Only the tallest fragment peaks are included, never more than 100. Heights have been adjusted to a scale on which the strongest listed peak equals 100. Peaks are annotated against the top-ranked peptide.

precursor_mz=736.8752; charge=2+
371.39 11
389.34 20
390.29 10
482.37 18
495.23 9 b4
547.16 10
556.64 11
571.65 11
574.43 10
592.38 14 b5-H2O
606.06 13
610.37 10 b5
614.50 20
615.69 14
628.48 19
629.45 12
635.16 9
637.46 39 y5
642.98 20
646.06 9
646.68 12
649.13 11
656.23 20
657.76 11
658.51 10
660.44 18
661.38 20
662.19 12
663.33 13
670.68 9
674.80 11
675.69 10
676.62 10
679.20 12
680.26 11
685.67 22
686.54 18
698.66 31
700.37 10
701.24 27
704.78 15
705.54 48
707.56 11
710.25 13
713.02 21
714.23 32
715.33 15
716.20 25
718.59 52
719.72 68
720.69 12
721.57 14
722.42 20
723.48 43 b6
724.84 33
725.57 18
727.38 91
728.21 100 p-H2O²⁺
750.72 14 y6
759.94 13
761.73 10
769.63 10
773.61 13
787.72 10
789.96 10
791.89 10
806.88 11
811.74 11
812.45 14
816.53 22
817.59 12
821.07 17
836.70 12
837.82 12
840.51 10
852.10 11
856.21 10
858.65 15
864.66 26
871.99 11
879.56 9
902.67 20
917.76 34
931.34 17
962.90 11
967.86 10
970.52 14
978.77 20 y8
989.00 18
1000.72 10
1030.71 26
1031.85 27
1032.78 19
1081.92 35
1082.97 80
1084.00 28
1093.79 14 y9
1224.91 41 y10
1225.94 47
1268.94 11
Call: TM[Oxidation]MDDLITLIYK, 75%; or TMM[Oxidation]DDLITLIYK, 10%; or another sequence or form, 15%
Protein match: Eukaryotic translation initiation factor 3 subunit C (SELMODRAFT_437467, D8QR29)

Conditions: This sample is of Selaginella moellendorffii origin. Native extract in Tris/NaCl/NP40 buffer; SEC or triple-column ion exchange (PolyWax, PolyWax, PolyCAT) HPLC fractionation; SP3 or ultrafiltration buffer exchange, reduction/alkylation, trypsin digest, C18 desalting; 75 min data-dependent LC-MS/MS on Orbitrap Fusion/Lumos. Sample conditions: run type: fraction series; material: green tissue; extract: native protein extract, size exclusion chromatography; fraction: SEC fraction 06. Peptides were generated by digestion with trypsin. Instrument for these spectra: Orbitrap Fusion Lumos. Fragment masses are of low resolution, good to about 0.5 m/z.